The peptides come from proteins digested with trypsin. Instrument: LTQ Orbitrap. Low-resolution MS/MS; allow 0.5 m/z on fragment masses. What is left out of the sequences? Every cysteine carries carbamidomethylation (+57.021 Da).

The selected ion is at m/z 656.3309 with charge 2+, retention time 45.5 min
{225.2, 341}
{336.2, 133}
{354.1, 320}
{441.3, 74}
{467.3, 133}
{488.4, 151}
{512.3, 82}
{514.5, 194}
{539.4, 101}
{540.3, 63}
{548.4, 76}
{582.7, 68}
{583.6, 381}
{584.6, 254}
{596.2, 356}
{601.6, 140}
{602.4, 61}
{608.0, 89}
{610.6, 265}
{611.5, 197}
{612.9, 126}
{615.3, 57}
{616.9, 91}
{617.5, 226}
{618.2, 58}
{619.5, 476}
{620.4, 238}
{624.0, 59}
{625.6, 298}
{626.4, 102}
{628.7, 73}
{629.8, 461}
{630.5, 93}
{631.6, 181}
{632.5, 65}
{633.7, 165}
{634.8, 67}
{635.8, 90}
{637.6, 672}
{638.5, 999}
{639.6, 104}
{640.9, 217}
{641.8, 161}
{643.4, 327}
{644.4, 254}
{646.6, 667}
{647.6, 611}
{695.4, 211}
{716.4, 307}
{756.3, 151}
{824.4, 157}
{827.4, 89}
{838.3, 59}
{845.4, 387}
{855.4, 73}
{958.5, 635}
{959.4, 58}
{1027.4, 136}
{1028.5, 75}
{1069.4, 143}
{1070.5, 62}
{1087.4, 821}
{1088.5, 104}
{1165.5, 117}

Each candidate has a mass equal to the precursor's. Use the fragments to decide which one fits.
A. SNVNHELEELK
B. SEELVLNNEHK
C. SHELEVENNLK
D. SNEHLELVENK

Option: C; peptide: SHELEVENNLK. b and y ions that find a matching peak: 4 for A, 6 for B, 15 for C and 4 for D.

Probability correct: 0.99
Peak identities: [(488.4, "y4"), (617.5, "y5"), (716.4, "y6"), (845.4, "y7"), (958.5, "y8"), (1087.4, "y9"), (612.9, "y10^2"), (225.2, "b2"), (354.1, "b3"), (467.3, "b4"), (596.2, "b5"), (695.4, "b6"), (824.4, "b7"), (1165.5, "b10"), (827.4, "y7-H2O"), (336.2, "b3-H2O"), (959.4, "y8 13C"), (1088.5, "y9 13C")]